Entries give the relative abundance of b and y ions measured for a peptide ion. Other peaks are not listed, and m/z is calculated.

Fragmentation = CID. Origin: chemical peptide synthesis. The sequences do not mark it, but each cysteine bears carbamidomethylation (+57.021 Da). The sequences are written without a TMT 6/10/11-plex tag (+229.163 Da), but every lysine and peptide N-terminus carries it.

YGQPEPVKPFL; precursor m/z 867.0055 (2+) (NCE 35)
376.2231, 3 y3+
393.2336, 12 b1+
450.2550, 13 b2+
578.3136, 65 b3+
670.8924, 4 y10++
675.3663, 2 b4+
679.3976, 100 b8++
727.9240, 4 b9++
733.4810, 19 y4+
801.4583, 35 b10++
804.4089, 40 b5+
832.5494, 1 y5+
901.4617, 2 b6+
929.6022, 46 y6+
1000.5301, 13 b7+
1058.6448, 3 y7+
1155.6975, 66 y8+
1283.7561, 1 y9+
1340.7776, 12 y10+
1357.7880, 7 b8+

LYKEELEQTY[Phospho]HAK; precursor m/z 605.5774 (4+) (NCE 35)
188.6415, 1 y1++
276.4720, 3 y4+++
292.6895, 35 y3++
343.2543, 6 b1+
352.8407, 4 y6+++
376.2757, 58 y1+
414.2043, 13 y4++
432.2914, 9 b3++
433.5496, 3 y8+++
447.3128, 100 y2+
464.7282, 19 y5++
476.5638, 2 y9+++
496.8127, 13 b4++
506.3176, 6 b2+
528.7575, 4 y6++
561.3340, 42 b5++
584.3718, 72 y3+
593.2787, 9 y7++
617.8760, 37 b6++
638.6640, 4 y11+++
649.8208, 31 y8++
658.3322, 21 b11+++
682.3973, 91 b7++
693.0184, 13 y12+++
714.3421, 3 y9++
746.4266, 72 b8++
778.8634, 13 y10++
796.9504, 46 b9++
827.4014, 9 y4+
863.5755, 1 b3+
918.4653, 39 b10++
928.4491, 5 y5+
986.9948, 1 b11++
992.6181, 1 b4+
1022.5133, 1 b12++
1039.0240, 1 y12++
1121.6606, 1 b5+
1234.7448, 1 b6+
1363.7874, 2 b7+

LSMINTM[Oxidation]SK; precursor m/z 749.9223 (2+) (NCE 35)
343.2543, 50 b1+
376.2757, 33 y1+
430.2863, 50 b2+
463.3078, 33 y2+
561.3268, 67 b3+
674.4108, 100 b4+
711.3909, 17 y4+
788.4538, 50 b5+
825.4338, 50 y5+
889.5015, 33 b6+
938.5178, 33 y6+
1069.5583, 17 y7+
1156.5903, 50 y8+

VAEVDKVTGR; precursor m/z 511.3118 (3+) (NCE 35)
175.1190, 5 y1+
329.2386, 6 b1+
333.1881, 2 y3+
395.2608, 100 y5++
400.2757, 4 b2+
432.2565, 4 y4+
452.7743, 3 y6++
529.3184, 14 b3+
550.8394, 20 b6++
566.8298, 4 y8++
600.3737, 22 b7++
602.3484, 21 y9++
628.3867, 4 b4+
650.8975, 11 b8++
679.4082, 24 b9++
743.4137, 35 b5+
789.5144, 1 y5+

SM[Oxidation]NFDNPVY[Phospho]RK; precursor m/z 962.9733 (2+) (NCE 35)
376.2757, 6 y1+
464.2376, 1 b2+
532.3768, 2 y2+
543.2889, 1 y6++
578.2806, 3 b3+
674.3366, 1 y8++
725.3490, 3 b4+
775.4065, 6 y3+
804.8758, 4 y10++
840.3759, 79 b5+
874.4749, 9 y4+
954.4188, 21 b6+
971.5277, 9 y5+
1051.4716, 1 b7+
1085.5706, 100 y6+
1150.5400, 2 b8+
1200.5975, 3 y7+
1347.6660, 3 y8+
1461.7089, 3 y9+
1549.6708, 2 b10+

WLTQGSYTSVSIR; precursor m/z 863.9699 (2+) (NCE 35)
288.2030, 2 y2+
375.2350, 6 y3+
416.2495, 50 b1+
456.7429, 3 y8++
474.3035, 5 y4+
485.2536, 1 y9++
529.3336, 48 b2+
561.3355, 10 y5+
599.8068, 2 y11++
630.3813, 27 b3+
662.3832, 11 y6+
758.4398, 29 b4+
815.4613, 22 b5+
825.4465, 14 y7+
902.4933, 21 b6+
912.4785, 15 y8+
969.5000, 57 y9+
1065.5566, 15 b7+
1097.5586, 35 y10+
1166.6044, 12 b8+
1198.6062, 100 y11+
1253.6364, 7 b9+
1311.6903, 73 y12+
1352.7048, 11 b10+
1439.7368, 7 b11+
1552.8209, 8 b12+

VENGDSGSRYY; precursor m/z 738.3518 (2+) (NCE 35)
329.2386, 16 b1+
345.1445, 4 y2+
458.2812, 22 b2+
501.2456, 1 y3+
566.2832, 40 b9++
572.3242, 10 b3+
588.2776, 3 y4+
629.3456, 9 b4+
645.2991, 4 y5+
647.8149, 23 b10++
732.3311, 83 y6+
744.3726, 100 b5+
831.4046, 9 b6+
847.3581, 2 y7+
888.4260, 6 b7+
904.3795, 6 y8+
975.4581, 6 b8+
1018.4225, 19 y9+
1147.4651, 18 y10+